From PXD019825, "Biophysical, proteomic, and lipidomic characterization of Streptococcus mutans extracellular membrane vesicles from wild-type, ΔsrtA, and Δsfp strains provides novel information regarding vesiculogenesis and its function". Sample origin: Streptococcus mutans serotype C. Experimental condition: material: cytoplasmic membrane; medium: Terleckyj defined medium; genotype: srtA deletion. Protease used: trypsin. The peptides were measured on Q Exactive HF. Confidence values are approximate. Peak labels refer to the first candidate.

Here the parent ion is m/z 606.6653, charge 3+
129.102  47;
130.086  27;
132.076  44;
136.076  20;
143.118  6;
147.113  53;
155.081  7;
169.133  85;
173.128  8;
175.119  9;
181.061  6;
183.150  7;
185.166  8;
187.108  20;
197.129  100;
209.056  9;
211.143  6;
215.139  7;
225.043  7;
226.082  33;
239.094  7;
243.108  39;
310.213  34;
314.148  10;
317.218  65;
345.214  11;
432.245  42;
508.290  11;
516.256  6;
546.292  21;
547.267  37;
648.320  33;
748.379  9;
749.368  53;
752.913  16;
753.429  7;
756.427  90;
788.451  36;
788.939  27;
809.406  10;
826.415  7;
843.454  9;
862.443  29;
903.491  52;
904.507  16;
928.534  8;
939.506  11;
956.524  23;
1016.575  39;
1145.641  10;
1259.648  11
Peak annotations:
  147.113 y1 +K
  317.218 y3 +GI
  432.245 y4 +N(+0.98)
  547.267 y5 +D
  648.320 y6 +T
  749.368 y7 +T
  862.443 y8 +L
  752.913 y13 2+
  788.451 y14 2+ +A
  243.108 b2 +NQ
  314.148 b3 +A
  843.454 b7
  956.524 b8 +L
  129.102 y1-H2O
  130.086 y1-NH3
  226.082 b2-NH3
  826.415 b7-NH3
  939.506 b8-NH3
  928.534 a8
  183.150 int(PL-CO)
  197.129 int(LT-H2O)
  211.143 int(PL)
  215.139 int(LT)
  136.076 immonium Y
Possible peptides: {"NQAYRPLLLTTDN(+0.98)GIK": "very strong"}
PTMs: deamidation on N13
Elemental formula: C80H132N22O26
Theoretical neutral mass: 1816.9683 Da
Mass error: +3.2 ppm
Share of listed intensity explained: 56%
Bonds covered: 10 of 15
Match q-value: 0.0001
Observed mass: 1816.974 Da